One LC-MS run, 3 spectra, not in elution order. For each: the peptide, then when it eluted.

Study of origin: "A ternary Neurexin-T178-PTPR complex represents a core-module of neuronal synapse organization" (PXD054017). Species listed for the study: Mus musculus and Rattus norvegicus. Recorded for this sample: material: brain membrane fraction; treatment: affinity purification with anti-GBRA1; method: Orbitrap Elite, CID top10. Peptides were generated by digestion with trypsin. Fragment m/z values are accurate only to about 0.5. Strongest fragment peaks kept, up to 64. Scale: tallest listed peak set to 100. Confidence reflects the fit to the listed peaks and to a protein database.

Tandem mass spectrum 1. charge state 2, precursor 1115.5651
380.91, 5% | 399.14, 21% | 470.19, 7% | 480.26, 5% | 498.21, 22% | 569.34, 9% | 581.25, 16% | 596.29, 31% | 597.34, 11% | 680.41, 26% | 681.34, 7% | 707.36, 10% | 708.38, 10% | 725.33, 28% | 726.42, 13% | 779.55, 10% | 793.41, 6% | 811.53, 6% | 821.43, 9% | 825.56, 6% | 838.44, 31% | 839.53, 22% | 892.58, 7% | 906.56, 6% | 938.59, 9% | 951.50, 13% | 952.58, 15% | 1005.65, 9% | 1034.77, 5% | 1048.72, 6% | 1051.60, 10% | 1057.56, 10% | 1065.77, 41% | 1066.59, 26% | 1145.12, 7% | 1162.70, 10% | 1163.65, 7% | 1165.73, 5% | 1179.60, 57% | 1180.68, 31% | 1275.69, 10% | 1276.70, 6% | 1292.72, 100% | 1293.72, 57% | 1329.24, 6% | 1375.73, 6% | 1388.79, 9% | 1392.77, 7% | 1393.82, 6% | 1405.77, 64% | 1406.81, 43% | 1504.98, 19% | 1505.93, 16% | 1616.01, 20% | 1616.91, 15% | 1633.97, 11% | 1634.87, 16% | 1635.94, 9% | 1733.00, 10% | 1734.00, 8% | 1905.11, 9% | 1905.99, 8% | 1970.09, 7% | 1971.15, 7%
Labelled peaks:
y5: 596.29
y6 +E: 725.33
y7 +L: 838.44
y8 +L: 951.50
y10 +NN: 1179.60
y11 +L: 1292.72
y12 +I: 1405.77
y13 +V: 1504.98
y14 +T[+27.9949]: 1633.97
y15 +V: 1733.00
y17 +GD: 1905.11
b5: 498.21
b6 +V: 597.34
b8 +T[+27.9949]V: 825.56
b9 +I: 938.59
b10 +L: 1051.60
b11 +N: 1165.73
b13 +NL: 1392.77
b15 +LE: 1634.87
b18 +GYD: 1970.09
y6-H2O: 707.36
y7-NH3: 821.43
y11-NH3: 1275.69
y12-NH3: 1388.79
b5-H2O: 480.26
b13-NH3: 1375.73
a5: 470.19
a6: 569.34
y19 2+ or y9: 1065.77
y10 13C: 1180.68
y11-NH3 13C: 1276.70
y11 13C: 1293.72
b13 13C: 1393.82
y12 13C: 1406.81
b15 13C: 1635.94
y15 13C: 1734.00
y17 13C: 1905.99
b18 13C: 1971.15
Sequence: VPEGDVT[+27.9949]VILNNLLEGYDNK
Certainty: probable, 90%
Eluted at 81.8 min

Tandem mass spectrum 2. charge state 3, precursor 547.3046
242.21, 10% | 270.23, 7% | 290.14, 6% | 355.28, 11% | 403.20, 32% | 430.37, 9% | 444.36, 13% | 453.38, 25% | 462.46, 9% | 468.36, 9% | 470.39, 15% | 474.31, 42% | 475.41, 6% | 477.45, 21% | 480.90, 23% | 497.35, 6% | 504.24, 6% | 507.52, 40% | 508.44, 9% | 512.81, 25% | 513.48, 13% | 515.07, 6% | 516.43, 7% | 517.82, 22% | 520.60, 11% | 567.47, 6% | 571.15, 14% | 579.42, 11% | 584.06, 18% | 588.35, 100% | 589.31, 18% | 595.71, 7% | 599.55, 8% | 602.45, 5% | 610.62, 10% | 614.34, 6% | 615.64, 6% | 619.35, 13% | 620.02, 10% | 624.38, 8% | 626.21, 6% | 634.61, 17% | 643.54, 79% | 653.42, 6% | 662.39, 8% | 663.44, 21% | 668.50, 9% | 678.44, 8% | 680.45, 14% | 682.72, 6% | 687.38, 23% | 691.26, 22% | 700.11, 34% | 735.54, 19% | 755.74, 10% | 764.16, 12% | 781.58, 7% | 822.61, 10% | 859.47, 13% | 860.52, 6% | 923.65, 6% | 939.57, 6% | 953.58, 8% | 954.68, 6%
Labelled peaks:
y2 +DR: 290.14
y3 +I: 403.20
y4 +A: 474.31
y5 +N: 588.35
y6 +V: 687.38
y7 +D[+57.0215]: 859.47
y7 2+: 430.37
y8 2+ +T: 480.90
y11 2+ +PDL: 643.54
y12 2+ +I: 700.11
y13 2+ +K: 764.16
b2 +IK: 242.21
b3 +I: 355.28
b5 +PD: 567.47
b6 +L: 680.45
b7 +T: 781.58
b8 +D[+57.0215]: 953.58
b8 2+: 477.45
b10 2+ +VN: 584.06
b11 2+ +A: 619.35
b6-NH3: 663.44
b8-H2O 2+: 468.36
b9-H2O 2+: 517.82
y4 13C: 475.41
y5 13C: 589.31
y7 13C: 860.52
b8 13C: 954.68
Sequence: IKIPDLTD[+57.0215]VNAIDR
Certainty: probable, 90%
Eluted at 58.4 min

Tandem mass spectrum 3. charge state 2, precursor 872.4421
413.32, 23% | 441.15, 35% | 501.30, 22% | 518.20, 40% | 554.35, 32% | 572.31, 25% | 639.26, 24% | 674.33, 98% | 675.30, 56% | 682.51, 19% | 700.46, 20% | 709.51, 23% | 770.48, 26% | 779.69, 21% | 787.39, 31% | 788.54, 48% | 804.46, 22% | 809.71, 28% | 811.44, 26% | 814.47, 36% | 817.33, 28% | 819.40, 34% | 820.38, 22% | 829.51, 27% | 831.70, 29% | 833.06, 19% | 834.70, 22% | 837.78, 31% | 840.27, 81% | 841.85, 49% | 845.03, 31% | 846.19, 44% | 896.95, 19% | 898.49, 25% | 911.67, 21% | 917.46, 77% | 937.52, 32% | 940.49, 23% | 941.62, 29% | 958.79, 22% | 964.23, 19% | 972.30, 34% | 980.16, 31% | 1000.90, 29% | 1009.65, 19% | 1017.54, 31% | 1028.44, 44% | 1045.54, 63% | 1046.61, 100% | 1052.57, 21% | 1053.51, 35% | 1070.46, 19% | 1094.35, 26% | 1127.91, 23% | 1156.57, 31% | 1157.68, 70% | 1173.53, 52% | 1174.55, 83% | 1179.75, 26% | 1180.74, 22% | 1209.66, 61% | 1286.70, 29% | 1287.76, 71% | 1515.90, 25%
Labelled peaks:
y4: 518.20
y5 +K[+27.9949]: 674.33
y6 +L: 787.39
y8 +EE: 1045.54
y9 +Q: 1173.53
y10 +L: 1286.70
y11 2+ +L: 700.46
b9: 1070.46
y4-NH3: 501.30
y6-NH3: 770.48
y7-H2O: 898.49
b4-NH3: 441.15
b5-NH3: 554.35
b6-NH3: 682.51
b7-NH3: 811.44
b8-NH3: 940.49
b9-H2O: 1052.57
y5 13C: 675.30
Sequence: QTDLLQEELK[+27.9949]QENK
Certainty: probable, 90%
Eluted at 52.4 min